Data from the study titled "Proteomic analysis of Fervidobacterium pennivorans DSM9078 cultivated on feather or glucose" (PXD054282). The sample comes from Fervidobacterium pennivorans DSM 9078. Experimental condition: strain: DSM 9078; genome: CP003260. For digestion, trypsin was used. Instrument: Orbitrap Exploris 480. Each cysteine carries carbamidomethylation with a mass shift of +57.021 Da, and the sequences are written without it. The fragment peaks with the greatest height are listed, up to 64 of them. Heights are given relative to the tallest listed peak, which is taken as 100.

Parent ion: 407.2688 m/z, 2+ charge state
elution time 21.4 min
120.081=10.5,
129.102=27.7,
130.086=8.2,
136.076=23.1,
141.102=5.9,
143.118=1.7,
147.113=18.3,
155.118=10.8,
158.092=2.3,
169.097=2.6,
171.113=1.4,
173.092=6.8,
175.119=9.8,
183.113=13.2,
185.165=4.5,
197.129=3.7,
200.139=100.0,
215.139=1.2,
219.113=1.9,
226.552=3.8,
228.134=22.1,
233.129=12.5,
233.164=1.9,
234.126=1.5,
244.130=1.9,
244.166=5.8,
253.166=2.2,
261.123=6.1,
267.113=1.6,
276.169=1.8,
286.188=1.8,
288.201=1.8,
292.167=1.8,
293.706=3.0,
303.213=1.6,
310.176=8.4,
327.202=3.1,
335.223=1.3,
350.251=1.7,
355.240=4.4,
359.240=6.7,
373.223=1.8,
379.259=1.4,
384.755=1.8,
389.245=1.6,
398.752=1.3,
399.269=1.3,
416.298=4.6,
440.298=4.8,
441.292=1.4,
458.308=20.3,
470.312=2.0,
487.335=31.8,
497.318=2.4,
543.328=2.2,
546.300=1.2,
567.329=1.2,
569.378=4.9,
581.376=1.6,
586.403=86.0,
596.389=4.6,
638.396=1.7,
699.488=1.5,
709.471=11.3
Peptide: NIVALRK
Certainty: 0.99
Modified residues: none | Mass error: -0.2 ppm | Explained intensity: 62% | Taxon: Fervidobacterium pennivorans | Measured neutral mass: 812.523 Da
Interpreted peaks: 147.113: y(1) +K; 303.213: y(2) +R; 416.298: y(3) +L; 487.335: y(4) +A; 586.403: y(5) +V; 293.706: y(5)++; 699.488: y(6) +I; 350.251: y(6)++; 228.134: b(2) +NI; 327.202: b(3) +V; 129.102: y(1)-H2O; 130.086: y(1)-NH3; 286.188: y(2)-NH3; 399.269: y(3)-NH3; 470.312: y(4)-NH3; 569.378: y(5)-NH3; 310.176: b(3)-NH3; 200.139: a(2); 398.752: parent-NH3++; 143.118: internal VA-CO; 171.113: internal VA; 440.298: internal VALR